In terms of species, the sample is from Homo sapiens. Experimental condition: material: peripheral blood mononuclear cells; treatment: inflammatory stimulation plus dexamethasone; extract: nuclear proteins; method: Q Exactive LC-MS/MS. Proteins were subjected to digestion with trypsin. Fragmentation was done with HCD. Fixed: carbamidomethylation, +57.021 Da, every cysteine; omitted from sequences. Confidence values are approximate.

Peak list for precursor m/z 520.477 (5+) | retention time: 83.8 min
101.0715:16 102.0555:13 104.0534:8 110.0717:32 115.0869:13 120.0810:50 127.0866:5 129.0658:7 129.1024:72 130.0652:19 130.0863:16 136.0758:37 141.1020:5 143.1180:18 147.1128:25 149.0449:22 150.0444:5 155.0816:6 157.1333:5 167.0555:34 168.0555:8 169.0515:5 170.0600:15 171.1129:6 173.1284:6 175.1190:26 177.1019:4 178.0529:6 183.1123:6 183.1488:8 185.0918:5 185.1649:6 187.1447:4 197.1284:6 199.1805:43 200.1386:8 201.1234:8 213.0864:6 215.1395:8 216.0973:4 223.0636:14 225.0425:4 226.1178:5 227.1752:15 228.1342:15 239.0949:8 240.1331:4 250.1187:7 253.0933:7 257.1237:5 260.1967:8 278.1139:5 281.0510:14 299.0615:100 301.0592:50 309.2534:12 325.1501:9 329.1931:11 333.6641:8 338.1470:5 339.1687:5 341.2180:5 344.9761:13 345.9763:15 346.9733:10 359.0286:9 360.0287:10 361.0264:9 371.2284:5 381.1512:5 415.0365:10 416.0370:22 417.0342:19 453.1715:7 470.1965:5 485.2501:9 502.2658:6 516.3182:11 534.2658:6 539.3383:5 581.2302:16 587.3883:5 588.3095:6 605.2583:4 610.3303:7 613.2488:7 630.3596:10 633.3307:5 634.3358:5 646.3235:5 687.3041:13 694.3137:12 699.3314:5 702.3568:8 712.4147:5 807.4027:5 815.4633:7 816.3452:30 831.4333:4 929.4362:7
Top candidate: AEHDQLLLNYAKKESDLNGAQIK (highly likely)
PTMs: none; Elemental formula: C113H184N32O38; Monoisotopic mass: 2597.3449 Da; Matched intensity: 24%; Bonds covered: 9 of 22; From protein: Lamin-B1 (LMNB1, P20700); Protein positions: 112-134; Observed mass: 2597.349 Da; Order not shown by the fragments: A1-H3, L8-L17, G19-Q21
Ions assigned:
y1 +K: 147.1128
y2 +I: 260.1967
y5 +GAQ: 516.3182
y6 +N: 630.3596
b3 +AEH: 338.1470
b4 +D: 453.1715
b5 +Q: 581.2302
b6 +L: 694.3137
b7 +L: 807.4027
y1-H2O: 129.1024
y1-NH3: 130.0863
y3-NH3: 371.2284
y15-NH3++: 831.4333
imm. Q: 101.0715
imm. E: 102.0555
imm. H: 110.0717
imm. Y: 136.0758